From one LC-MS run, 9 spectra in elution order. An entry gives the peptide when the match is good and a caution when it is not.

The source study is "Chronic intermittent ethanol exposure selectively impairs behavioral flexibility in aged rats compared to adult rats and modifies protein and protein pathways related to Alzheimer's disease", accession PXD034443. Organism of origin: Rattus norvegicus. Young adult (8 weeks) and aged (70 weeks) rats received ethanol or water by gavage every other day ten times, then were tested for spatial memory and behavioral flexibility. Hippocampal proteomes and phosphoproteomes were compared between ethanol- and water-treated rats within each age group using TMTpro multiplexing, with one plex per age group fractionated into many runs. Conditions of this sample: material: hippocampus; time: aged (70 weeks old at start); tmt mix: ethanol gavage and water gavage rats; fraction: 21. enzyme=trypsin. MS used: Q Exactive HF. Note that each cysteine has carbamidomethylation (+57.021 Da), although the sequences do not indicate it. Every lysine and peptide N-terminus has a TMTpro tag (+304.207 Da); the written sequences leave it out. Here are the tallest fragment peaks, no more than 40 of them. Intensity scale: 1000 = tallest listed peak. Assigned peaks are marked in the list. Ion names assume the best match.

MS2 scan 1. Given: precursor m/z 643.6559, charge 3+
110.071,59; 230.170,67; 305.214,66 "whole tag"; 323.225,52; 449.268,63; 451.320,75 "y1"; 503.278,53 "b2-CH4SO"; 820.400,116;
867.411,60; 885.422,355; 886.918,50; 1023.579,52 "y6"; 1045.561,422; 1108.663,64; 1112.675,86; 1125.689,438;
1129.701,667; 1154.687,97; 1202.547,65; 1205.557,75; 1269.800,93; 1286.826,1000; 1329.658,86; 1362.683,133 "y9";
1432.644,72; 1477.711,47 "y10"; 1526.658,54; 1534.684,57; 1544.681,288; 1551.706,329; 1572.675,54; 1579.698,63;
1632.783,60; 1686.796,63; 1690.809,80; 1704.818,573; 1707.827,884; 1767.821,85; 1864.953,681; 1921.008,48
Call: M(ox)DSTEPPYSQK with a sodium ion in place of a proton (+21.982 Da); the site is not settled, very low, 35%

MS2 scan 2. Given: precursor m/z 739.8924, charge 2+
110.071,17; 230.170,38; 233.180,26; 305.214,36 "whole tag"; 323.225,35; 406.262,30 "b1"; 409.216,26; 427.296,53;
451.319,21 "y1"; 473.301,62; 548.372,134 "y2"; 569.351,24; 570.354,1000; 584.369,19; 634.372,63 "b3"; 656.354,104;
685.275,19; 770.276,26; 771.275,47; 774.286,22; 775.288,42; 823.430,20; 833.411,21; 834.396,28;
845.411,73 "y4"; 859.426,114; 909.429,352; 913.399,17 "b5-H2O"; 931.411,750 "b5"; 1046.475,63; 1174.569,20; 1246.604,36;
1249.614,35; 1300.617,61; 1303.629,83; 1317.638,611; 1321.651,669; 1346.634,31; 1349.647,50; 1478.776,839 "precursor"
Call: TLDCDPK with a sodium ion in place of a proton (+21.982 Da); the site is not settled, high, 90%

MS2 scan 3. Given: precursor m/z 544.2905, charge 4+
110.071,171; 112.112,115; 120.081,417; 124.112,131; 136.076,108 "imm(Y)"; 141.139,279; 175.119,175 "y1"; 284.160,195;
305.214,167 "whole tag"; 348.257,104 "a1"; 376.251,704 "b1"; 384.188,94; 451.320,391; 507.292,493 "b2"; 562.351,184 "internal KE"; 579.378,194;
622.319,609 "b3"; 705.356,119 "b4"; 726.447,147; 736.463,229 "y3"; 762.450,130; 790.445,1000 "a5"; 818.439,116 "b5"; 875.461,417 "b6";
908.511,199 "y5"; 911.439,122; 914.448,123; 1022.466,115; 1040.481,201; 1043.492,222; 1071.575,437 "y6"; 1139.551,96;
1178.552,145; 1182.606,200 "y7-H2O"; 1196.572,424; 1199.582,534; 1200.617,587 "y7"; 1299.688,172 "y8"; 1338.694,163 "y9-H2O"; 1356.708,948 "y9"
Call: AMDT(-h2o)LGVEYGDKER, high, 85%
Modified residues: dehydration on T4
Molecular formula: C82[13C]14H154N20[15N]4O30S
Bonds covered: 11 of 13
Protein match: Guanine nucleotide-binding protein G(o) subunit alpha (Gnao1, P59215)
Residues: 87-100
Species: Rattus norvegicus
Residues the ladder does not order: G10-D11, K12-E13

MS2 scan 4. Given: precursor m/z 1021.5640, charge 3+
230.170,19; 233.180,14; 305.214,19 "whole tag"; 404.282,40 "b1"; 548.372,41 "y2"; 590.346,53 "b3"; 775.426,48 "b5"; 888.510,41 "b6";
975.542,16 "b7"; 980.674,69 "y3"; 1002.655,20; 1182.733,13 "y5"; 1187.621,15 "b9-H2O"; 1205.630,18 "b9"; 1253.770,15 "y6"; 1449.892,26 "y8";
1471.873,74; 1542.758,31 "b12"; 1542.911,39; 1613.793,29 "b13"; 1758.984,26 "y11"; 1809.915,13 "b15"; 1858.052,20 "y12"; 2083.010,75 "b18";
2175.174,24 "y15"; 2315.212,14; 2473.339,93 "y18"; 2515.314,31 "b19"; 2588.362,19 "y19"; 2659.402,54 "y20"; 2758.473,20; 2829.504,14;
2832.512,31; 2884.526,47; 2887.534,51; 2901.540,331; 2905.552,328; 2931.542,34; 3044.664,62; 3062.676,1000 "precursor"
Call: VADGQISTEVSEAPVASDKPK + a sodium ion in place of a proton (+21.982 Da) (site open), high, 90%
Protein match: Sodium- and chloride-dependent GABA transporter 1 (Slc6a1, P23978)
Residues: 8-28
Species: Rattus norvegicus

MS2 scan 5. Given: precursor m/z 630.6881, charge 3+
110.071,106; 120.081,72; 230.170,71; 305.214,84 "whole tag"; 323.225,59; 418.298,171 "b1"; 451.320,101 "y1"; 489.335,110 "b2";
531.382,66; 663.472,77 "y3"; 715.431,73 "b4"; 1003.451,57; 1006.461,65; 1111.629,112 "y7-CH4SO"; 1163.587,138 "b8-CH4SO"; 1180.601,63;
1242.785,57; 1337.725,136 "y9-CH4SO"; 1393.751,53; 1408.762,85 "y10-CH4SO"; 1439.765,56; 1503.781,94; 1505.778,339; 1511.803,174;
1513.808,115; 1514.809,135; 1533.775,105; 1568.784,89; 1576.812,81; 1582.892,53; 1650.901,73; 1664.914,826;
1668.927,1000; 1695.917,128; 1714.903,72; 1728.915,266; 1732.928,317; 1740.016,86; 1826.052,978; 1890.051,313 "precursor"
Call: LAPEVM(ox)EDLVK, carrying a sodium ion in place of a proton (+21.982 Da) at an undetermined site, low, 40%

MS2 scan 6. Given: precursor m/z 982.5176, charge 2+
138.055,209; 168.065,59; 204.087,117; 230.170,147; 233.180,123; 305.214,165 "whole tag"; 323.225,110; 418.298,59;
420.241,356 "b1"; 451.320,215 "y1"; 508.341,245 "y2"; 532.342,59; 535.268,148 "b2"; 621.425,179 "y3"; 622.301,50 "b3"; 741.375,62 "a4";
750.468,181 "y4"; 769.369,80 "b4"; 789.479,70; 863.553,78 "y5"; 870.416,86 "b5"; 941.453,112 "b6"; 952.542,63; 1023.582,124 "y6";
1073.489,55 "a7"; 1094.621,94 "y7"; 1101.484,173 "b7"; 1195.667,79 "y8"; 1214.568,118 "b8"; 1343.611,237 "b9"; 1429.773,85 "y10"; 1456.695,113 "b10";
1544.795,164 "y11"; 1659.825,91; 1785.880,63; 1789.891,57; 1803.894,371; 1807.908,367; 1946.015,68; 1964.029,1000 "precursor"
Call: N(deam)DSFTACIELGK, very high, 99%
Modified residues: deamidation on N1
Molecular formula: C73[13C]14H140N16[15N]4O28S
Bonds covered: 11 of 11
Residues the ladder does not order: none

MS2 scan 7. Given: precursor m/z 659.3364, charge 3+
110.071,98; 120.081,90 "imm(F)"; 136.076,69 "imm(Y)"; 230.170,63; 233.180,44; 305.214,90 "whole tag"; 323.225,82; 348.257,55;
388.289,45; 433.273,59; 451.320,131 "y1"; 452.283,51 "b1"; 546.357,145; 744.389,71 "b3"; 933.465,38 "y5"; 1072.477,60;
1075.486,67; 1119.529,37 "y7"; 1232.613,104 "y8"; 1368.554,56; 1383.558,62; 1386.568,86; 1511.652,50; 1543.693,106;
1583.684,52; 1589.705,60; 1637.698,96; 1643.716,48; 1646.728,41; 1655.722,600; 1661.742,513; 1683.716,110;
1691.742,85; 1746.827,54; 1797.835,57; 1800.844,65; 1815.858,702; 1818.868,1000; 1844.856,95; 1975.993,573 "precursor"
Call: FYELGEEAMEK with a sodium ion in place of a proton (+21.982 Da); the site is not settled, low, 40%

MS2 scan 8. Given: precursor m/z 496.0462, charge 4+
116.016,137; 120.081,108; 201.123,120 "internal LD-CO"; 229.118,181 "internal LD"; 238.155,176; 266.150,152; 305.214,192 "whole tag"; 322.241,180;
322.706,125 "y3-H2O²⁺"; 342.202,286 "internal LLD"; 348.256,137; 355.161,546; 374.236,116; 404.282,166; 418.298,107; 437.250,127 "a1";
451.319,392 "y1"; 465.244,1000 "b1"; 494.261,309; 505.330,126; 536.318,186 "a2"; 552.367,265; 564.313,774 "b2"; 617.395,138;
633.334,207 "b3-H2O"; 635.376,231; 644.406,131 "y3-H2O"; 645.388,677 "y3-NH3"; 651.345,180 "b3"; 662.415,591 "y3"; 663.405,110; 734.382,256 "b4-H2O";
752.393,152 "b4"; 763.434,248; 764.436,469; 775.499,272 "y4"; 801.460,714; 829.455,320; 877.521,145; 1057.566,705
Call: CVSTLLDLIQT(-h2o)K, low, 40%

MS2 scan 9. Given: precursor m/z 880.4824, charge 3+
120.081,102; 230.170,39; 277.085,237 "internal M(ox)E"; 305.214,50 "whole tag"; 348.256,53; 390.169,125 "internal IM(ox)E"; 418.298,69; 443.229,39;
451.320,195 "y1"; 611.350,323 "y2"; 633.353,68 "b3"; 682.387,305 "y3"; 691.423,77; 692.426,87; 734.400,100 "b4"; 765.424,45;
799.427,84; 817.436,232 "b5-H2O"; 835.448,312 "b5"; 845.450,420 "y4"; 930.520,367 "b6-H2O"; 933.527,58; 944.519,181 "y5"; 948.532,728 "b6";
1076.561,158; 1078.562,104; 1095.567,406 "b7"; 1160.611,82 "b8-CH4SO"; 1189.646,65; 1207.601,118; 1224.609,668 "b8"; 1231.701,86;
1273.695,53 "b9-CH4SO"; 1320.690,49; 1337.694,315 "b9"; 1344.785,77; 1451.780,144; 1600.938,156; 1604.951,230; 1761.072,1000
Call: DVNTTIM(ox)ELLIMVYACK at M+1, high, 90%
Modified residues: oxidation on M7
Molecular formula: C104[13C]14H198N22[15N]4O34S3
Bonds covered: 12 of 16
Protein match: Phosphoribosyl pyrophosphate synthase-associated protein 2 (Prpsap2, O08618)
Residues: 81-97
Species: Rattus norvegicus
Residues the ladder does not order: D1-N3, L10-M12